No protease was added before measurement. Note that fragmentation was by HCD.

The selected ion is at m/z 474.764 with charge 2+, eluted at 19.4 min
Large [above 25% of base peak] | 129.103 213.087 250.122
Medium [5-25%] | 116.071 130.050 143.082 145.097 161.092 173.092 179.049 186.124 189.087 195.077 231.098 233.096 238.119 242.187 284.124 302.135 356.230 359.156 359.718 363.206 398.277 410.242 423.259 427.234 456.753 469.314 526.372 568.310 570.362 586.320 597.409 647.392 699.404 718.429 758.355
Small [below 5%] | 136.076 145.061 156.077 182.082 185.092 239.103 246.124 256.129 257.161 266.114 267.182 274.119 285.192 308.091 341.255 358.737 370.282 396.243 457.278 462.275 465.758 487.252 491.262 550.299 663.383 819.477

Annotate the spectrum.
[(250.122, "y2 +KC"), (363.206, "y3 +I"), (462.275, "y4 +V"), (647.392, "y6 +GK"), (718.429, "y7 +A"), (359.718, "y7(2+)"), (819.477, "y8 +T"), (410.242, "y8(2+)"), (130.050, "b1 +[Acetyl]-S"), (231.098, "b2 +T"), (302.135, "b3 +A"), (359.156, "b4 +G"), (487.252, "b5 +K"), (586.320, "b6 +V"), (699.404, "b7 +I"), (233.096, "y2-NH3"), (213.087, "b2-H2O"), (284.124, "b3-H2O"), (568.310, "b6-H2O"), (465.758, "precursor-H2O(2+)"), (257.161, "int AGK"), (285.192, "int GKV"), (341.255, "int KVI"), (356.230, "int AGKV"), (398.277, "int GKVI")]

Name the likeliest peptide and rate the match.
[Acetyl]-STAGKVIKC, 99%

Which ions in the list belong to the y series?
y2, y3, y4, y6, y7 and y8.

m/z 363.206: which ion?
m/z 363.206 is assigned as y3, that is, the last 3 residues (IKC), charge 1+.